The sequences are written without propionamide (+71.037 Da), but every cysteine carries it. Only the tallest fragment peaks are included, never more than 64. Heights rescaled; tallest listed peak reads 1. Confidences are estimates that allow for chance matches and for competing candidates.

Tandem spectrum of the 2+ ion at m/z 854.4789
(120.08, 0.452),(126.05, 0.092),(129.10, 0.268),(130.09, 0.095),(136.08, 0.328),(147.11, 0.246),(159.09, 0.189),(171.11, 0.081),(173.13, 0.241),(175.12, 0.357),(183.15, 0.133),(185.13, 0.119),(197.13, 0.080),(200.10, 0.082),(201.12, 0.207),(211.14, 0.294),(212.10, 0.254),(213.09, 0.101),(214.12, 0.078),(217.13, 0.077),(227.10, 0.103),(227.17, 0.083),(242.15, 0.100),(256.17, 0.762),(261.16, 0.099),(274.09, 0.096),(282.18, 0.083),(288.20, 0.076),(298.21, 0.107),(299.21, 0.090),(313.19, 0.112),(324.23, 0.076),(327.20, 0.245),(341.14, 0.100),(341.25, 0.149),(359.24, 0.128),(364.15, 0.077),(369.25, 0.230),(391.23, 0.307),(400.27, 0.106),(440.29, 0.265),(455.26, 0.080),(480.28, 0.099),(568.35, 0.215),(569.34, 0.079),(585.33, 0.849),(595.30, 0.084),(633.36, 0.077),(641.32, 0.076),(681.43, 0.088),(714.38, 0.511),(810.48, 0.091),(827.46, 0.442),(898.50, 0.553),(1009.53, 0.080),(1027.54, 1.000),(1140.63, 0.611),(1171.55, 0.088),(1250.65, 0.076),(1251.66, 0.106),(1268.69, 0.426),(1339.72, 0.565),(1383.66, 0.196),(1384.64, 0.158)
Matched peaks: 175.12 y1 +R, 288.20 y2 +L, 359.24 y3 +A, 585.33 y5 +PE, 714.38 y6 +E, 827.46 y7 +L, 898.50 y8 +A, 1027.54 y9 +E, 1140.63 y10 +L, 1268.69 y11 +Q, 1339.72 y12 +A, 256.17 b3 +AAL, 369.25 b4 +L, 440.29 b5 +A, 568.35 b6 +Q, 681.43 b7 +L, 810.48 b8 +E, 1009.53 y9-H2O, 1251.66 y11-NH3, 341.25 a4, 185.13 int. AL, 200.10 int. AQ, 227.10 int. EP, 227.17 int. LL, 242.15 int. QL, 298.21 int. ALL, 313.19 int. LAQ
Best match: AALLAQLEALEPEALR, probability 90%
Mods: none
Calculated monoisotopic mass: 1706.9567 Da
Precursor error: -7.9 ppm
Backbone bonds with an ion: 12 of 15
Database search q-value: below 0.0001
Protein: UDP-N-acetylglucosamine pyrophosphorylase 1 like 1 (UAP1L1, A0AAA9SCQ9)
Residues: 32-47
Taxon: Bos taurus

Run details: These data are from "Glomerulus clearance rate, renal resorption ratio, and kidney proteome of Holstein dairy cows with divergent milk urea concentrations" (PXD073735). The sample originates from Bos taurus. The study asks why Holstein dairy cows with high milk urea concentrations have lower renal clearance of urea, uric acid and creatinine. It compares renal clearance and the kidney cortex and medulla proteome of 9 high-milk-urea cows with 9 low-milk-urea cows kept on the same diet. Sample conditions: strain: German Holstein; material: kidney cortex and medulla; medium: total mixed ration, 15% crude protein. For digestion, trypsin was used. The experiment used Q Exactive HF as its mass spectrometer.